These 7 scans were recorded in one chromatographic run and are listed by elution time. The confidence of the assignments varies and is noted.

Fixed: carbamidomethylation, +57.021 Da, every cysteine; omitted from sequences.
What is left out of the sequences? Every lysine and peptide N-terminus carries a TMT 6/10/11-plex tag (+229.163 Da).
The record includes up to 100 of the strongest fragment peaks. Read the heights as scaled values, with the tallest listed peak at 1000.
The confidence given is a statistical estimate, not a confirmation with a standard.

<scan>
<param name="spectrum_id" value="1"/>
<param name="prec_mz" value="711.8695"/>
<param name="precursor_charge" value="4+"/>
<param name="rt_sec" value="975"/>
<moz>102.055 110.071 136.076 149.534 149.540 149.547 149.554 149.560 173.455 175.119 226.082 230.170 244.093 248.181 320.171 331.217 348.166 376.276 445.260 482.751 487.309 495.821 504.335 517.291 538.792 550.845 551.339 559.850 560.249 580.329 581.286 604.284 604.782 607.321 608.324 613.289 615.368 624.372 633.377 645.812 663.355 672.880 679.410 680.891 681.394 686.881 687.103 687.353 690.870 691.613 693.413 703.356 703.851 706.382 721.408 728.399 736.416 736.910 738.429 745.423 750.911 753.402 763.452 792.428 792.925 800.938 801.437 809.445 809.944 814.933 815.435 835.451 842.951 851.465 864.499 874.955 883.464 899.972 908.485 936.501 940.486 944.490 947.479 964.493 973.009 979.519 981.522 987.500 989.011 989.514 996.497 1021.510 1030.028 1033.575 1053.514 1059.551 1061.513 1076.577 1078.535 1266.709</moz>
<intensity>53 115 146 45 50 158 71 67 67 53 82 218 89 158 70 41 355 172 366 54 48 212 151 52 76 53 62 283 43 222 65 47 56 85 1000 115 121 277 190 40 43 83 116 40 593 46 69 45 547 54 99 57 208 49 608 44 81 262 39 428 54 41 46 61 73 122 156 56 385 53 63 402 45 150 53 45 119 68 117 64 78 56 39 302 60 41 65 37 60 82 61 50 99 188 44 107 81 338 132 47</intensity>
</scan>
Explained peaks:
| m/z | ion |
|---|---|
| 376.276 | y1 |
| 504.335 | y2 |
| 633.377 | y3 |
| 495.821 | y4²⁺ |
| 559.850 | y5²⁺ |
| 624.372 | y6²⁺ |
| 681.394 | y7²⁺ |
| 745.423 | y8²⁺ |
| 809.944 | y9²⁺ |
| 883.464 | y10²⁺ |
| 940.486 | y11²⁺ |
| 331.217 | b1 |
| 445.260 | b2 |
| 608.324 | b3 |
| 721.408 | b4 |
| 835.451 | b5 |
| 964.493 | b6 |
| 1078.535 | b7 |
| 487.309 | y2-NH3 |
| 615.368 | y3-H2O |
| 550.845 | y5-H2O²⁺ |
| 551.339 | y5-NH3²⁺ |
| 672.880 | y7-NH3²⁺ |
| 736.416 | y8-H2O²⁺ |
| 736.910 | y8-NH3²⁺ |
| 800.938 | y9-H2O²⁺ |
| 801.437 | y9-NH3²⁺ |
| 851.465 | y10-CH4SO²⁺ |
| 874.955 | y10-NH3²⁺ |
| 908.485 | y11-CH4SO²⁺ |
| 996.497 | y12-NH3²⁺ |
| 1053.514 | y13-NH3²⁺ |
| 1061.513 | b7-NH3 |
| 580.329 | a3 |
| 693.413 | a4 |
| 936.501 | a6 |
| 226.082 | int. NE-H2O |
| 244.093 | int. NE |
| 102.055 | imm(E) |
| 136.076 | imm(Y) |
| 230.170 | cleaved tag |
Proposed sequence: TNYINENM[Oxidation]EQNEQKEQK at M+1
P(correct): 99%
Lower-ranked matches: n/a
Modified residues: oxidation on M8 | Elemental formula: C111[13C]12H198N29[15N]3O42S | Source protein: Leucine-rich repeat-containing protein 37B (LRRC37B, Q96QE4) | Residues: 873-889

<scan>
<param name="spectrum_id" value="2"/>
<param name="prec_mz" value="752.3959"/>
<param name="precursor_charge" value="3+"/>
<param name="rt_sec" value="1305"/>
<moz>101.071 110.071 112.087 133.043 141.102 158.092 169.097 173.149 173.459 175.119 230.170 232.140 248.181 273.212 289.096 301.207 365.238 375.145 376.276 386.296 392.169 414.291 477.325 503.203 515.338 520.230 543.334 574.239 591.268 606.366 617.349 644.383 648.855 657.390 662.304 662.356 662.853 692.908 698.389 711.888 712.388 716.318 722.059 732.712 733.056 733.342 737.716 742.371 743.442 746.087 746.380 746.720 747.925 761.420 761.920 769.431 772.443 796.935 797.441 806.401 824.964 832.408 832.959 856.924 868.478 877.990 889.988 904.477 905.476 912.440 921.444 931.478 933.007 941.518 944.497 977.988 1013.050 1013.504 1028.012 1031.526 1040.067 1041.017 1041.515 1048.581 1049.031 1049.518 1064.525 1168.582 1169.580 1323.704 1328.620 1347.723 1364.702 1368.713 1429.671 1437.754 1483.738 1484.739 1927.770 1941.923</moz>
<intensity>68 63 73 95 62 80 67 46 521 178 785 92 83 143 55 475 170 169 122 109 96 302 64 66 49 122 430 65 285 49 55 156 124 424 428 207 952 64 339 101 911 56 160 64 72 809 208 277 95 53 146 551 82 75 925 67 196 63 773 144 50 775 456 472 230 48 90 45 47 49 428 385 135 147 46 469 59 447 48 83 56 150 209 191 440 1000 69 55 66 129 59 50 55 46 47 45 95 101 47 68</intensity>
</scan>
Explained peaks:
| m/z | ion |
|---|---|
| 175.119 | y1 |
| 232.140 | y2 |
| 392.169 | y3 |
| 520.230 | y4 |
| 591.268 | y5 |
| 662.304 | y6 |
| 733.342 | y7 |
| 832.408 | y8 |
| 931.478 | y9 |
| 301.207 | b1 |
| 158.092 | y1-NH3 |
| 375.145 | y3-NH3 |
| 503.203 | y4-NH3 |
| 574.239 | y5-NH3 |
| 716.318 | y7-NH3 |
| 273.212 | a1 |
| 101.071 | imm(Q) |
| 112.087 | imm(R-NH3) |
| 133.043 | imm(C(cam)) |
| 230.170 | cleaved tag |
Proposed sequence: ARAIETQCYVVAAAQCGR at M+2
P(correct): 85%
Lower-ranked matches: something else 15%
Modified residues: only the fixed ones | Elemental formula: C91[13C]4H158N29[15N]O29S2 | Source protein: Deaminated glutathione amidase (NIT1, Q86X76) | Residues: 244-261

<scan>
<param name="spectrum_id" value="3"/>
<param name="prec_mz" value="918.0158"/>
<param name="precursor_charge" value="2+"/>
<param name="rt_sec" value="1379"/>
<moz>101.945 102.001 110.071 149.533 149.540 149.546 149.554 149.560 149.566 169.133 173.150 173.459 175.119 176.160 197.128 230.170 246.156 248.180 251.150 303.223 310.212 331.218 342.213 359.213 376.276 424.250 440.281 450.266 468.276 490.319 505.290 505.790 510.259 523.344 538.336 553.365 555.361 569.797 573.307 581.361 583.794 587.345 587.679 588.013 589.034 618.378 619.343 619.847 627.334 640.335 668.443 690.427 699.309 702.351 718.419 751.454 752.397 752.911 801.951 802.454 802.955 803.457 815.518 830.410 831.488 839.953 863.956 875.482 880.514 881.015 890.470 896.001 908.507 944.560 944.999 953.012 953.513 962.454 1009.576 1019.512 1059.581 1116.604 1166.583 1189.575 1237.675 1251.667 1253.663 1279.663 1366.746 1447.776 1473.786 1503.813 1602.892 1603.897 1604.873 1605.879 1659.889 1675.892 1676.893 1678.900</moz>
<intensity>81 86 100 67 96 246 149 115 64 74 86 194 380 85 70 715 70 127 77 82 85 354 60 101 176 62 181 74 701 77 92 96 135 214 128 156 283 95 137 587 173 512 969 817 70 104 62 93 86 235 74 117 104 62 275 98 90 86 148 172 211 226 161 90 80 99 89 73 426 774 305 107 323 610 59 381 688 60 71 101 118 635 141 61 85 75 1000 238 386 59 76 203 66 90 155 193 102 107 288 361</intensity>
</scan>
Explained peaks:
| m/z | ion |
|---|---|
| 175.119 | y1 |
| 246.156 | y2 |
| 555.361 | y5 |
| 668.443 | y6 |
| 815.518 | y7 |
| 944.560 | y8 |
| 1059.581 | y9 |
| 1116.604 | y10 |
| 1253.663 | y11 |
| 627.334 | y11²⁺ |
| 1366.746 | y12 |
| 1503.813 | y13 |
| 331.218 | b1 |
| 468.276 | b2 |
| 581.361 | b3 |
| 718.419 | b4 |
| 890.470 | b6 |
| 1019.512 | b7 |
| 510.259 | b7²⁺ |
| 1166.583 | b8 |
| 583.794 | b8²⁺ |
| 1279.663 | b9 |
| 640.335 | b9²⁺ |
| 342.213 | y3-NH3 |
| 538.336 | y5-NH3 |
| 450.266 | b2-H2O |
| 303.223 | a1 |
| 440.281 | a2 |
| 553.365 | a3 |
| 690.427 | a4 |
| 1251.667 | a9 |
| 908.507 | p-H2O²⁺ |
| 169.133 | int. PV-CO |
| 197.128 | int. PV |
| 251.150 | int. HL |
| 310.212 | int. LPV |
| 110.071 | imm(H) |
| 230.170 | cleaved tag |
Proposed sequence: THLHGDEFLPVLAR at M+1
P(correct): 99%
Lower-ranked matches: n/a
Modified residues: only the fixed ones | Elemental formula: C81[13C]4H133N22[15N]O22 | Source protein: Stabilizer of axonemal microtubules 4 (SAXO4, Q7Z5V6) | Residues: 246-259

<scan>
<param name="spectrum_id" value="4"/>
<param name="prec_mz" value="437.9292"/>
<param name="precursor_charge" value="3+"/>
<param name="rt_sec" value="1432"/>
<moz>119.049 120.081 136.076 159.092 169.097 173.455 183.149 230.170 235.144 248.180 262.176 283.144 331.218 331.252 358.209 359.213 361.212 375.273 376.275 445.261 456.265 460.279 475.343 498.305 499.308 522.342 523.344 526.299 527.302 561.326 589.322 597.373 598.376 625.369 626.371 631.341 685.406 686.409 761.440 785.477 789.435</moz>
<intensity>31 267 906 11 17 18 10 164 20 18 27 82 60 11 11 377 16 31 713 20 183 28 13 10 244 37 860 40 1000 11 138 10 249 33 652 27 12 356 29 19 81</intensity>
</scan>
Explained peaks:
| m/z | ion |
|---|---|
| 376.275 | y1 |
| 523.344 | y2 |
| 262.176 | y2²⁺ |
| 686.409 | y3 |
| 785.477 | y4 |
| 359.213 | b1 |
| 456.265 | b2 |
| 527.302 | b3 |
| 626.371 | b4 |
| 789.435 | b5 |
| 331.218 | a1 |
| 499.308 | a3 |
| 598.376 | a4 |
| 761.440 | a5 |
| 169.097 | int. PA |
| 120.081 | imm(F) |
| 136.076 | imm(Y) |
| 230.170 | cleaved tag |
Proposed sequence: EPAVYFK
P(correct): 99%
Lower-ranked matches: n/a
Modified residues: only the fixed ones | Elemental formula: C58[13C]8H100N10[15N]2O15 | Source protein: Calreticulin (CALR, P27797) | Residues: 18-24 | Cleavage: one end was not made by the enzyme

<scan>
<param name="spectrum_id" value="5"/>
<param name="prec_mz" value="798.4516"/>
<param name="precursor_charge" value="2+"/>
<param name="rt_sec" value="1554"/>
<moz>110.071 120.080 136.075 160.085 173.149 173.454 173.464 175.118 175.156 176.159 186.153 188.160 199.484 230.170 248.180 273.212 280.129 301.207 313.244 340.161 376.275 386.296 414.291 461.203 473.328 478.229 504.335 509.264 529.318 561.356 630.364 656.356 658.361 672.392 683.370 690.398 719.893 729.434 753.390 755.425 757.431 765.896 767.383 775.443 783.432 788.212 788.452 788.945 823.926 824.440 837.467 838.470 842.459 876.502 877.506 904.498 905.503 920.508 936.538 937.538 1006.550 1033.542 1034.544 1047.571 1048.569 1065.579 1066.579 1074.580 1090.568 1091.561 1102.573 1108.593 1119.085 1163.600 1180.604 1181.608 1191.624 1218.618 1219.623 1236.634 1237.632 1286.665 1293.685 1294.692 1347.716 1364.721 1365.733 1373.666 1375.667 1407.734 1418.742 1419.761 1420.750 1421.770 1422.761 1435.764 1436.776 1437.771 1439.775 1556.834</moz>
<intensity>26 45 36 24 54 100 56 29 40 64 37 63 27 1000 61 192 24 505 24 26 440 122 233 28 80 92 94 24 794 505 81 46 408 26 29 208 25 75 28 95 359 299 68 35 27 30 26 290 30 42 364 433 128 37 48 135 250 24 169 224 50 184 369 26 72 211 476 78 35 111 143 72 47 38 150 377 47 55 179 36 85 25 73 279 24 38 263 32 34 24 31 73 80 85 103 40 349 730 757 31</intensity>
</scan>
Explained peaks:
| m/z | ion |
|---|---|
| 376.275 | y1 |
| 504.335 | y2 |
| 561.356 | y3 |
| 690.398 | y4 |
| 837.467 | y5 |
| 936.538 | y6 |
| 1065.579 | y7 |
| 1180.604 | y8 |
| 1293.685 | y9 |
| 301.207 | b1 |
| 414.291 | b2 |
| 529.318 | b3 |
| 658.361 | b4 |
| 757.431 | b5 |
| 904.498 | b6 |
| 1033.542 | b7 |
| 1090.568 | b8 |
| 1218.618 | b9 |
| 672.392 | y4-H2O |
| 1047.571 | y7-H2O |
| 273.212 | a1 |
| 386.296 | a2 |
| 630.364 | a4 |
| 729.434 | a5 |
| 876.502 | a6 |
| 120.080 | imm(F) |
| 230.170 | cleaved tag |
| 838.470 | y5+i |
| 877.506 | a6+i |
| 905.503 | b6+i |
| 937.538 | y6+i |
| 1034.544 | b7+i |
| 1048.569 | y7-H2O+i |
| 1066.579 | y7+i |
| 1181.608 | y8+i |
| 1219.623 | b9+i |
| 1294.692 | y9+i |
Proposed sequence: AIDEVFEGQK at M+2
P(correct): 99%
Lower-ranked matches: n/a
Modified residues: only the fixed ones | Elemental formula: C66[13C]8H118N14[15N]2O22 | Source protein: Ciliary microtubule inner protein 4 (CIMIP4, O43247) | Residues: 167-176

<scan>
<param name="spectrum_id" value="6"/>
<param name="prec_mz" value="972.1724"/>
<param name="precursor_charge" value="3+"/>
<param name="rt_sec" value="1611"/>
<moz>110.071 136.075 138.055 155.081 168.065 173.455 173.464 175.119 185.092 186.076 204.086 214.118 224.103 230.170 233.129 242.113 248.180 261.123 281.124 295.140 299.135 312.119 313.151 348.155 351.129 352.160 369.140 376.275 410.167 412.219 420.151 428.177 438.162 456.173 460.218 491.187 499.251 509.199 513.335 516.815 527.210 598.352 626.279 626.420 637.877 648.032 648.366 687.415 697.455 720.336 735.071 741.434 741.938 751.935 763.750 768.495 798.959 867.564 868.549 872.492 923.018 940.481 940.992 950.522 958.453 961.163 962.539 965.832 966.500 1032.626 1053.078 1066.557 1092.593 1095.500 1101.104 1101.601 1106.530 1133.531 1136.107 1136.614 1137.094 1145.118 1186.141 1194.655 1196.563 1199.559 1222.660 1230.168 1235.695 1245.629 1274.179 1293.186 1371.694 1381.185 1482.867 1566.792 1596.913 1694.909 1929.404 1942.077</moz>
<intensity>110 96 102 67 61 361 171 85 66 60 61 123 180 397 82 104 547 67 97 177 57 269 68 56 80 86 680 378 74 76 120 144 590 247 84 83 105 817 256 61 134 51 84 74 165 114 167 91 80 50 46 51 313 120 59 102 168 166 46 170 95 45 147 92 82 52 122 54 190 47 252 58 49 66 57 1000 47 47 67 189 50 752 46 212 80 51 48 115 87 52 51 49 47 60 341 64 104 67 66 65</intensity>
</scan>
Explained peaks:
| m/z | ion |
|---|---|
| 175.119 | y1 |
| 958.453 | y7 |
| 1095.500 | y8 |
| 1196.563 | y9 |
| 1032.626 | b5 |
| 516.815 | b5²⁺ |
| 637.877 | b7²⁺ |
| 687.415 | b8²⁺ |
| 751.935 | b9²⁺ |
| 965.832 | p-H2O³⁺ |
| 110.071 | imm(H) |
| 136.075 | imm(Y) |
| 230.170 | cleaved tag |
Proposed sequence: TKWGTIEVENTTHCEFAYLR at M+1
P(correct): 80%
Lower-ranked matches: something else 20%

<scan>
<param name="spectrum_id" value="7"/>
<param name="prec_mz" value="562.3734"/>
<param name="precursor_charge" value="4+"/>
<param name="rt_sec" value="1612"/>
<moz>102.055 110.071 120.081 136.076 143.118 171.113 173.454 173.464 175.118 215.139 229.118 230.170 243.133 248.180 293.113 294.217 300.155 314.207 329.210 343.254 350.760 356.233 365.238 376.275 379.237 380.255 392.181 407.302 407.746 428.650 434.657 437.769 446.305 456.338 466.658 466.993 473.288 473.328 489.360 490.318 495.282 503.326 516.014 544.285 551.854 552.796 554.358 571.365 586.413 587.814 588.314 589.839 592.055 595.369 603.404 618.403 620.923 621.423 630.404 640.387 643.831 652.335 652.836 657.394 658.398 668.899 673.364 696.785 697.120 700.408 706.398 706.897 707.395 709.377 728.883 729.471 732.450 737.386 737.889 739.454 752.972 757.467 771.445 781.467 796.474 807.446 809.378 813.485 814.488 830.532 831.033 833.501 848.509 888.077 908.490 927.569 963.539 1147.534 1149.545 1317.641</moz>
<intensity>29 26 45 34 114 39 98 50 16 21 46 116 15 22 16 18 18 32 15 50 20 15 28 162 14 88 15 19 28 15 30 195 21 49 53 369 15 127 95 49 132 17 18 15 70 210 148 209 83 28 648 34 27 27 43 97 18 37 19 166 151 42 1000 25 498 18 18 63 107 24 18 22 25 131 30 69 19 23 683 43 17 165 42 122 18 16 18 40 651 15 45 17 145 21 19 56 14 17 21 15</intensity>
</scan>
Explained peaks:
| m/z | ion |
|---|---|
| 376.275 | y1 |
| 473.328 | y2 |
| 586.413 | y3 |
| 848.509 | y5 |
| 963.539 | y6 |
| 830.532 | y10²⁺ |
| 294.217 | b1²⁺ |
| 350.760 | b2²⁺ |
| 407.302 | b3²⁺ |
| 428.650 | b5³⁺ |
| 466.993 | b6³⁺ |
| 516.014 | b7³⁺ |
| 831.033 | b8²⁺ |
| 554.358 | b8³⁺ |
| 592.055 | b9³⁺ |
| 120.081 | imm(F) |
| 230.170 | cleaved tag |
Proposed sequence: KIIIKN[Deamidated]FDIPK
P(correct): 85%
Lower-ranked matches: something else 15%
Modified residues: deamidation on N6 | Elemental formula: C96[13C]16H188N18[15N]4O24 | Source protein: Prolactin-inducible protein (PIP, P12273) | Residues: 34-44

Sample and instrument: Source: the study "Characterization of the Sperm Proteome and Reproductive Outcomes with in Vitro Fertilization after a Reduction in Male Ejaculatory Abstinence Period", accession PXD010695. Source species: Homo sapiens. The sample: material: sperm from semen; clinical group: normal. Proteins were digested with trypsin. Measured on Orbitrap Fusion (HCD).